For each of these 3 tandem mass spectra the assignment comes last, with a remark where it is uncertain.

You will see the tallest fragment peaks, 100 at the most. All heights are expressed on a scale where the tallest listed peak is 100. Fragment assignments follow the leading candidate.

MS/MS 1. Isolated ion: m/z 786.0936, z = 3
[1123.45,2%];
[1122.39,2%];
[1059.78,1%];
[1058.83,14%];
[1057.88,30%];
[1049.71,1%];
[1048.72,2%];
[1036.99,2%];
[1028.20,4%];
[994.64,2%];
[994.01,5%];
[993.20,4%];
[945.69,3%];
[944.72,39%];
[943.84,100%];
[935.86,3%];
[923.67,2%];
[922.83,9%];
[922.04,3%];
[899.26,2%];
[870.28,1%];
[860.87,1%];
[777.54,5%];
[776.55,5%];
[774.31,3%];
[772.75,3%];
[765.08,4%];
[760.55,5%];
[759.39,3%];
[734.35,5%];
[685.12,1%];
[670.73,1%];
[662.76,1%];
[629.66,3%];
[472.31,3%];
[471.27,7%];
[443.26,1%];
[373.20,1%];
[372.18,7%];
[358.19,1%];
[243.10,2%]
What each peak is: no ion series assigned
Candidate sequences: no reliable match

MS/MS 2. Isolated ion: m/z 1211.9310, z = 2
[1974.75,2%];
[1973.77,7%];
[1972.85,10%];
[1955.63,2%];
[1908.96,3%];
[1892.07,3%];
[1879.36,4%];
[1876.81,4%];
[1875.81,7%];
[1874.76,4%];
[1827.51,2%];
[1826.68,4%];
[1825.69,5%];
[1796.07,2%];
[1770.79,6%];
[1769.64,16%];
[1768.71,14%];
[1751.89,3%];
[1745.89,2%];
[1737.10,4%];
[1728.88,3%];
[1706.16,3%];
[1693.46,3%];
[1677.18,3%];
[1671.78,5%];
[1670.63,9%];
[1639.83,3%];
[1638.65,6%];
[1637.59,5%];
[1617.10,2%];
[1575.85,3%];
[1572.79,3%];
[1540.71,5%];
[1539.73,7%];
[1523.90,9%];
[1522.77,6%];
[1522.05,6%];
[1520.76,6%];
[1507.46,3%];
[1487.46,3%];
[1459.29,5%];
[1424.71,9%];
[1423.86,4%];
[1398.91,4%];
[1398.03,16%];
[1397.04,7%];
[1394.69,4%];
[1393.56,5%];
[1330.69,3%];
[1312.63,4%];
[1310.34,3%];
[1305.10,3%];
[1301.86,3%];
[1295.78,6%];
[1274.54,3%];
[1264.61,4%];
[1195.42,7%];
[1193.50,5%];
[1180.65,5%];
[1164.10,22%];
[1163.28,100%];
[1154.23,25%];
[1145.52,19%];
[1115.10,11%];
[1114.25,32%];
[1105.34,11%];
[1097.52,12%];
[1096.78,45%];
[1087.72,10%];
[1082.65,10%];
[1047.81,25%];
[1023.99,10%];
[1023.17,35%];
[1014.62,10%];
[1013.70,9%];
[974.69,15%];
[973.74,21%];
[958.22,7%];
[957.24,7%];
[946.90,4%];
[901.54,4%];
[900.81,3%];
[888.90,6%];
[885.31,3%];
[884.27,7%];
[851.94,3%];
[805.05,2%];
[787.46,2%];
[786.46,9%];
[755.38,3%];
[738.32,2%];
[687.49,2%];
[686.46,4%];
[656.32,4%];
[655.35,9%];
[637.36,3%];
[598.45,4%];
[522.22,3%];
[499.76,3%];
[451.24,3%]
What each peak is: no ion series assigned
Candidate sequences: no peptide assigned

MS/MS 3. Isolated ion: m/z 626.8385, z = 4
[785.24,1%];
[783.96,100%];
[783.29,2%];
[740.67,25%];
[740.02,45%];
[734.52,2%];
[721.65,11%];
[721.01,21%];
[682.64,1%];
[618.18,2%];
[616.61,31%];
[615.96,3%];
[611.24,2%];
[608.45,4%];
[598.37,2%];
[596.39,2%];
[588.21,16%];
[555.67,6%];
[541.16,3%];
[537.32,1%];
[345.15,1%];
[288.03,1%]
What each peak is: no ion series assigned
Candidate sequences: no reliable match

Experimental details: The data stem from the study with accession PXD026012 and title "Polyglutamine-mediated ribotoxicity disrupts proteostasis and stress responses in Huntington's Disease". Species in the dataset: Homo sapiens and Mus musculus. Proteins were proteolysed with trypsin. MS2 resolution: low (0.5 m/z tolerance).